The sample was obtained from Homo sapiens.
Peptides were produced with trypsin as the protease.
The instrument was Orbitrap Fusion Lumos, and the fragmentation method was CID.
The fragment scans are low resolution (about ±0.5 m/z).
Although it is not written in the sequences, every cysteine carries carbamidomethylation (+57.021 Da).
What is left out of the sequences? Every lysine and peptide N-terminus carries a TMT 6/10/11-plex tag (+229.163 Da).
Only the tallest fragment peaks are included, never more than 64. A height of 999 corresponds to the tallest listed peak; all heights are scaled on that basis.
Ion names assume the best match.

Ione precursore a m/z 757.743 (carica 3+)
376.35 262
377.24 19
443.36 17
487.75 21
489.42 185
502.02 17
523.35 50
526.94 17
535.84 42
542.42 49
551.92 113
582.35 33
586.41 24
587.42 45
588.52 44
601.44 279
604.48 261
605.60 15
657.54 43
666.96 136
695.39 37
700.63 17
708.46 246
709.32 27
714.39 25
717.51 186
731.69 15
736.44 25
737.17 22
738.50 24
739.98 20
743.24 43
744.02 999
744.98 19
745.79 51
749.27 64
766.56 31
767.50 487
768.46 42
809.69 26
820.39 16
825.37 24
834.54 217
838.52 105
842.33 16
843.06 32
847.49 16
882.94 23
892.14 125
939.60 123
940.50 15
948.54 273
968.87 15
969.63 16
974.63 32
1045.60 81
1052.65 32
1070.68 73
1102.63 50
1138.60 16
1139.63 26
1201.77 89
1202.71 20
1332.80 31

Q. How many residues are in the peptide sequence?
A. 17 residues.

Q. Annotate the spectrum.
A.
y1 +K 376.35
y2 +L 489.42
y3 +D 604.48
y4 +Y 767.50
y5 +A 838.52
y6 +T 939.60
y7 +M 1070.68
y7^2 535.84
b2 +NV 443.36
b3 +V 542.42
b4 +D 657.54
b5 +G 714.39
b7 +PY 974.63
b8 +A 1045.60
b8^2 523.35
b9 +G 1102.63
b9^2 551.92
b10 +V 1201.77
b10^2 601.44
b11 +M 1332.80
b11^2 666.96
b12^2 +T 717.51
b14^2 +AY 834.54
b15^2 +D 892.14
b16^2 +L 948.54
y3-H2O 586.41
y3-NH3 587.42
y7-H2O 1052.65
b12-H2O^2 708.46
b13-H2O^2 744.02
b15-H2O^2 882.94
y1+i 377.24
y3+i 605.60
y4+i 768.46
y6+i 940.50
b10+i 1202.71

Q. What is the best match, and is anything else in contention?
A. NVVDGPYAGVMTAYDLK (prob. 0.99)

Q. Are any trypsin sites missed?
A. None.